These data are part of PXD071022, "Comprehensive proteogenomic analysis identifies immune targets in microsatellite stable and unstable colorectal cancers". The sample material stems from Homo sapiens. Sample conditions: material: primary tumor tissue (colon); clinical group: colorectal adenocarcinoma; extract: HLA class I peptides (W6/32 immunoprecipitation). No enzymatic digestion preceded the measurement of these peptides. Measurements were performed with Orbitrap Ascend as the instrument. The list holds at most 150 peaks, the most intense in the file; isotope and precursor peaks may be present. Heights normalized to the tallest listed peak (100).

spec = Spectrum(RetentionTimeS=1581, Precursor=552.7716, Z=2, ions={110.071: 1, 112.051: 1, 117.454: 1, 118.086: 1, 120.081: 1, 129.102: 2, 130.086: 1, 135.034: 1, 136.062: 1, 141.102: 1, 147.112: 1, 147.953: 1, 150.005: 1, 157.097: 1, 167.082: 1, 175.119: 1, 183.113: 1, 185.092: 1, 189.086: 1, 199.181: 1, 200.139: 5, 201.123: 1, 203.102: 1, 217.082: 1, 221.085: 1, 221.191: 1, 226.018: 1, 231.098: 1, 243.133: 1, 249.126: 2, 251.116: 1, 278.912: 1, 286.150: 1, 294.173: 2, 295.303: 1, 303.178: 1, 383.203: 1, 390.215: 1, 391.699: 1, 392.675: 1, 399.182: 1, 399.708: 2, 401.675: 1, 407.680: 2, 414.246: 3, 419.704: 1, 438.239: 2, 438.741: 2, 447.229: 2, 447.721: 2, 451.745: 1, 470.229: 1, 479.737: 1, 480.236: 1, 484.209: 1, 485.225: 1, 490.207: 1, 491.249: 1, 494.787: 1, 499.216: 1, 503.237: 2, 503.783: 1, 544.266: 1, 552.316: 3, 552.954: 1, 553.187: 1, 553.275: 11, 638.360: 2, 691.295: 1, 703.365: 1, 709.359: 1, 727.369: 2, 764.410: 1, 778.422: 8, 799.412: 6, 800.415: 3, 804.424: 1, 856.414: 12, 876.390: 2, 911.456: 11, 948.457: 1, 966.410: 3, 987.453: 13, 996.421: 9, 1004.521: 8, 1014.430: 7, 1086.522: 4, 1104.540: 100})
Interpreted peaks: 118.086: y1, 249.126: y2, 691.295: y6, 286.150: b2, 414.246: b3, 727.369: b6, 856.414: b7, 987.453: b8, 709.359: b6-H2O, 419.704: b7-H2O²⁺, 485.225: b8-H2O²⁺, 1104.540: parent
Top candidate: REKPSEEMV
P(correct): 90%
PTMs: none; Chemical formula: C45H77N13O17S; Bonds covered: 5 of 8; Measured neutral mass: 1103.529 Da